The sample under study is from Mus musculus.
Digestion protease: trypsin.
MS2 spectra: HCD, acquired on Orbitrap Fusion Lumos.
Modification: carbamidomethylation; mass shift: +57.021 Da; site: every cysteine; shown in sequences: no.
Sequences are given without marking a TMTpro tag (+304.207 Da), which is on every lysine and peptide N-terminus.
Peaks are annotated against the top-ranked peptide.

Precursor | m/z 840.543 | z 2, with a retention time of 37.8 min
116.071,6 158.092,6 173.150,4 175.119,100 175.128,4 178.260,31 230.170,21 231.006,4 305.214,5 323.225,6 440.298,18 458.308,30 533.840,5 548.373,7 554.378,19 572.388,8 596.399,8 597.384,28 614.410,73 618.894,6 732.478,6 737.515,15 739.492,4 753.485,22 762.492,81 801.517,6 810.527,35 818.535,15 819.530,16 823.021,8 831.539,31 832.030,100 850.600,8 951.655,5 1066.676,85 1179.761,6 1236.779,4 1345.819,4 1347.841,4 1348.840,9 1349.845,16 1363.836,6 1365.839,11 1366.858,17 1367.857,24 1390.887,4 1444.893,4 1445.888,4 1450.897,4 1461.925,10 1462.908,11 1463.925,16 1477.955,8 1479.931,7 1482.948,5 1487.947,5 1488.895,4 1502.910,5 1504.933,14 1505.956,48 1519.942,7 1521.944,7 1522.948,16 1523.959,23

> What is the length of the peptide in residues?
Residues: 9.

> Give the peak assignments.
158.092 y1-NH3+, 175.119 y1+, 305.214 intact tag, 440.298 IGIR internal, 533.840 b4++, 597.384 y5-NH3+, 614.410 y5+, 618.894 b6++, 737.515 b1+, 753.485 b8++, 831.539 precursor-H2O++, 832.030 precursor-NH3++, 850.600 b2+, 951.655 b3+, 1066.676 b4+, 1179.761 b5+, 1236.779 b6+, 1487.947 b8-H2O+, 1505.956 b8+

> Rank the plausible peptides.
{"KLTDIGIRR": "99%"}

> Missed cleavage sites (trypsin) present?
2: after K1 and R8.

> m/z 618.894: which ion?
The peak at m/z 618.894 comes from b6++, that is, the first 6 residues (KLTDIG), charge 2+.